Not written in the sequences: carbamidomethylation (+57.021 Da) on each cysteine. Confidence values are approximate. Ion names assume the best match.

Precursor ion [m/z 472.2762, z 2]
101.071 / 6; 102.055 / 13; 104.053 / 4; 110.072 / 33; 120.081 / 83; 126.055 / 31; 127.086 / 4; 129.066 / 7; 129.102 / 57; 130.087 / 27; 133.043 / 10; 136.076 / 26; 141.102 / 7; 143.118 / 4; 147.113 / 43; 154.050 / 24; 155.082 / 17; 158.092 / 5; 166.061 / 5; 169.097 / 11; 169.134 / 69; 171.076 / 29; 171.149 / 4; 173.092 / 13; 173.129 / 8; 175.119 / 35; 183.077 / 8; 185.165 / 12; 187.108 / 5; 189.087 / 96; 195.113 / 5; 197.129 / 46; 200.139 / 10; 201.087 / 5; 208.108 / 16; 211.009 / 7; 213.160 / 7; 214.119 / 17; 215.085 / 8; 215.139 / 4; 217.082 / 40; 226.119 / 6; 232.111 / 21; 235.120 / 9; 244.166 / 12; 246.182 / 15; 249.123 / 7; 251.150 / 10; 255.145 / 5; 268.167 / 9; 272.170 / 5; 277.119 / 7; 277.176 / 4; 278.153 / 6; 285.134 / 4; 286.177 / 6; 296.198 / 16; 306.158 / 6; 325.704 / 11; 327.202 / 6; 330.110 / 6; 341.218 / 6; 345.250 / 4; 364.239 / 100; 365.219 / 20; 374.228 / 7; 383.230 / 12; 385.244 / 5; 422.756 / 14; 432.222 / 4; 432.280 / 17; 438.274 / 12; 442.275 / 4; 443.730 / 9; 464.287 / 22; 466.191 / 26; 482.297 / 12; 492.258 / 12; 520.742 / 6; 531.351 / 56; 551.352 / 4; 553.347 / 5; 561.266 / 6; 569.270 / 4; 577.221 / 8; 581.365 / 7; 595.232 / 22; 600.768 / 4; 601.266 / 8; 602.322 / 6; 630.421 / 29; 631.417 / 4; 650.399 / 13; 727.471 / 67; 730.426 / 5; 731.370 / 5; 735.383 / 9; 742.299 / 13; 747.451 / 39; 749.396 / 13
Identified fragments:
imm E 102.06
y1-H2O 129.10
y1-NH3 130.09
y1 147.11
a2 189.09
b2 217.08
y2 246.18
VVS-H2O internal 268.17
VVS internal 286.18
PVV internal 296.20
y3 345.25
y7²⁺ 364.24
PVVS internal 383.23
VVSV internal 385.24
y4 432.28
PVVSV internal 482.30
y5 531.35
PVVSVV internal 581.37
y6 630.42
y7 727.47
Best hit: SEPVVSVVK
Assignment confidence: 99%
PTMs: none; Formula: C42H74N10O14; Precursor error: -0.8 ppm

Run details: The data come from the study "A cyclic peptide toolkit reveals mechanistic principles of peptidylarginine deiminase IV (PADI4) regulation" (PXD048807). The origin of the sample is Mus musculus. Sample details: strain: E14 mouse embryonic stem cells; material: cell lysate; genotype: stable expression of human PADI4; extract: cyclic peptide pull-down. The peptides result from digestion with trypsin. Peptides were fragmented with HCD and the spectra were recorded on Q Exactive.